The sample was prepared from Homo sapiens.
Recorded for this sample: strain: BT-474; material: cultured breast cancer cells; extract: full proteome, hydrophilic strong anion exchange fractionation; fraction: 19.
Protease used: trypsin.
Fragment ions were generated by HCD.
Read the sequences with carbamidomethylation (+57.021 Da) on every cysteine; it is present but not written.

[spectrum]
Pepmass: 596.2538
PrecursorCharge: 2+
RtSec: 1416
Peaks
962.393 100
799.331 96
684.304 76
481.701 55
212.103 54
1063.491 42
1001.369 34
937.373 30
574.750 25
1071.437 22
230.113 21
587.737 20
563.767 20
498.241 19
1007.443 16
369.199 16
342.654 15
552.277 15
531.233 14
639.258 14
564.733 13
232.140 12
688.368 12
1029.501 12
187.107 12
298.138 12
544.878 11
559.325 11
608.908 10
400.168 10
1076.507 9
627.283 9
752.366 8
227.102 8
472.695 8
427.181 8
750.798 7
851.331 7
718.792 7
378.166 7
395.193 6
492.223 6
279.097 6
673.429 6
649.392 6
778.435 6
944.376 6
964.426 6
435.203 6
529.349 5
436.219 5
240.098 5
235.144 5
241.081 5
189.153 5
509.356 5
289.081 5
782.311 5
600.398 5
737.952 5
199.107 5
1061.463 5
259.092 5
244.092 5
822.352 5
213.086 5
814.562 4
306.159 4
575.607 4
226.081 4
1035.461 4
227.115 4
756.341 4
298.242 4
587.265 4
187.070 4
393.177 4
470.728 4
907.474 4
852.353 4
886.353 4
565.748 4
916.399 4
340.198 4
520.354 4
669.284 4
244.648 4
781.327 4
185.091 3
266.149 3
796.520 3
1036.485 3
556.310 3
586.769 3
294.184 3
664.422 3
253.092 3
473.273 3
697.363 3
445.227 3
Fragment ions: 232.140: y2, 369.199: y3, 498.241: y4, 627.283: y5, 684.304: y6, 342.654: y6^2, 799.331: y7, 400.168: y7^2, 962.393: y8, 481.701: y8^2, 1061.463: y9, 531.233: y9^2, 230.113: b2, 393.177: b3, 781.327: y7-H2O, 782.311: y7-NH3, 944.376: y8-H2O, 472.695: y8-H2O^2, 212.103: b2-H2O, 587.737: p-NH3^2, 187.070: internal GE, 241.081: internal EE-H2O, 259.092: internal EE, 279.097: internal YD, 378.166: internal VYD
Candidate peptides: {"[Carbamyl]-SVYDGEEHGR": 0.99}
PTMs: carbamylation on the N-terminus
Backbone bonds with an ion: 8 of 9
From protein: Exocyst complex component 6B (EXOC6B, Q9Y2D4)
Position in protein: 39-48
Taxon: Homo sapiens
Neutral mass: 1190.493 Da
Stretches of unproven order: G9-R10